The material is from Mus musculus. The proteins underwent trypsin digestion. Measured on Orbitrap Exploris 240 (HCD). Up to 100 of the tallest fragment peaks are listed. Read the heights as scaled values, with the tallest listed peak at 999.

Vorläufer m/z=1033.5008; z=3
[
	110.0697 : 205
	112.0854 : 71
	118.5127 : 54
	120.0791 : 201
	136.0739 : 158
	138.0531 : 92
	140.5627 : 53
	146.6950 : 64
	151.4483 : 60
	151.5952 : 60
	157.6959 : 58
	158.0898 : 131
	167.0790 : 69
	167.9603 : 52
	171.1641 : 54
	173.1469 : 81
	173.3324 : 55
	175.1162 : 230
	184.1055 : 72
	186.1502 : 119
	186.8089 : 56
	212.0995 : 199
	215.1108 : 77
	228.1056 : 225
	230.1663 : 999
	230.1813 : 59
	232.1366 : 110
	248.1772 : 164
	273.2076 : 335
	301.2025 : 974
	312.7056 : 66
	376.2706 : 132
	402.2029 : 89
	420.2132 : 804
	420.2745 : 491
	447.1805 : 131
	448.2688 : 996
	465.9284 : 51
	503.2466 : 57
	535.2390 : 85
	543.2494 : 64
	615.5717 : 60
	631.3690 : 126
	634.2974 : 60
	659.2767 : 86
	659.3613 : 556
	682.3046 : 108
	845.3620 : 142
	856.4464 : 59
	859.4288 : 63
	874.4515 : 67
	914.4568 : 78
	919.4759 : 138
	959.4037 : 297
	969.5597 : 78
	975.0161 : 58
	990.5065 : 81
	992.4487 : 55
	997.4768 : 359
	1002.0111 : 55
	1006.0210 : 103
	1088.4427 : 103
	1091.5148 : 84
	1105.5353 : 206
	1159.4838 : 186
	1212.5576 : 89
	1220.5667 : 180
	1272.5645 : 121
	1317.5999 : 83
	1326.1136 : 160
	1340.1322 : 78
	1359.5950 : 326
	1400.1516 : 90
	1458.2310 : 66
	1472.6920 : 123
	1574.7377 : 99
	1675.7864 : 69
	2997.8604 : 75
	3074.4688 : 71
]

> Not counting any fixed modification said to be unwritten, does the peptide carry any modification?
Yes, modified as follows: a TMT 6/10/11-plex tag on the N-terminus and a TMT 6/10/11-plex tag on K11.

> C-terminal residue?
Residue: arginine (R).

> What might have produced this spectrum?
[TMT6plex]-AFPNPYADYNK[TMT6plex]SLAENYFDSTGR, confident, 99%

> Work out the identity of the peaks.
112.0854 imm R-NH3, 120.0791 imm F, 136.0739 imm Y, 158.0898 y_1-NH3+, 175.1162 y_1+, 184.1055 int. PN-CO, 212.0995 int. PN, 215.1108 y_2-NH3+, 230.1663 intact tag, 232.1366 y_2+, 273.2076 a_1+, 301.2025 b_1+, 402.2029 y_4-H2O+, 420.2132 y_4+, 420.2745 a_2+, 447.1805 int. PYAD, 448.2688 b_2+, 535.2390 y_5+, 543.2494 int. PNPYA, 631.3690 a_4+, 659.3613 b_4+, 682.3046 y_6+, 845.3620 y_7+, 919.4759 b_6+, 959.4037 y_8+, 990.5065 b_7+, 997.4768 y_15++, 1006.0210 b_14++, 1088.4427 y_9+, 1105.5353 b_8+, 1159.4838 y_10+, 1220.5667 y_19++, 1272.5645 y_11+, 1317.5999 y_21-NH3++, 1326.1136 y_21++, 1340.1322 b_19++, 1359.5950 y_12+

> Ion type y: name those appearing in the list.
y1, y2, y4, y5, y6, y7, y8, y9, y10, y11, y12, y15, y19 and y21.